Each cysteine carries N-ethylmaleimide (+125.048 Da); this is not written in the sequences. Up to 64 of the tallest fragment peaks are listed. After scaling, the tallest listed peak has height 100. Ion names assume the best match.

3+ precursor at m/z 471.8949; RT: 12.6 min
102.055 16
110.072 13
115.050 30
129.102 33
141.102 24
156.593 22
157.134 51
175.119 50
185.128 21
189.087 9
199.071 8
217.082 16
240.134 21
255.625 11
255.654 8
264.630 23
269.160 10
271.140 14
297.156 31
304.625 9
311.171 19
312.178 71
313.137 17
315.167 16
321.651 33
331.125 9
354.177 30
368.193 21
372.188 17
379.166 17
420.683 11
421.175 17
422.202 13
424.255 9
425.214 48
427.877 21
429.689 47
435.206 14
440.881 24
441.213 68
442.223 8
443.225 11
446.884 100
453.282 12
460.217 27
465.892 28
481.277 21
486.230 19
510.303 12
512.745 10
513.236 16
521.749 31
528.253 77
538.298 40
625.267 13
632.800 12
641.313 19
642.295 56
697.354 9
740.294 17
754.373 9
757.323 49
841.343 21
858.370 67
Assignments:
y1	175.119
y2	312.178
y2++	156.593
y4	528.253
y4++	264.630
y5	642.295
y5++	321.651
y6	757.323
y6++	379.166
y7	858.370
y7++	429.689
y8++	486.230
y9++	521.749
b3	372.188
b4	443.225
y4-H2O++	255.625
y5-NH3	625.267
y5-NH3++	313.137
y6-NH3	740.294
y7-NH3	841.343
y7-H2O++	420.683
y7-NH3++	421.175
y9-H2O++	512.745
y9-NH3++	513.236
y11-H2O++	641.313
b3-H2O	354.177
b4-H2O	425.214
b5-H2O	538.298
b7-H2O	754.373
b8-NH3++	435.206
precursor-H2O+++	465.892
AI-CO internal	157.134
AI internal	185.128
TD-CO internal	189.087
TD-H2O internal	199.071
TD internal	217.082
TDN internal	331.125
imm(E)	102.055
imm(H)	110.072
Peptide: NEKAITDNSEHR, probable / ENKAITDNSEHR, outside chance
The order of two neighbouring residues is in doubt.
Formula: C56H92N20O23
Matched intensity: 65%
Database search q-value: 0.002
Taxon: Caenorhabditis elegans

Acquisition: In terms of species, the sample is from Caenorhabditis elegans. Experimental condition: material: whole worms; genotype: wild type; time: day 5 of adulthood; extract: diGly (K-ε-GG) peptide enrichment; treatment: rpn-6 RNAi. Digestion protease: trypsin. Precursors were fragmented using HCD; instrument: Q Exactive HF.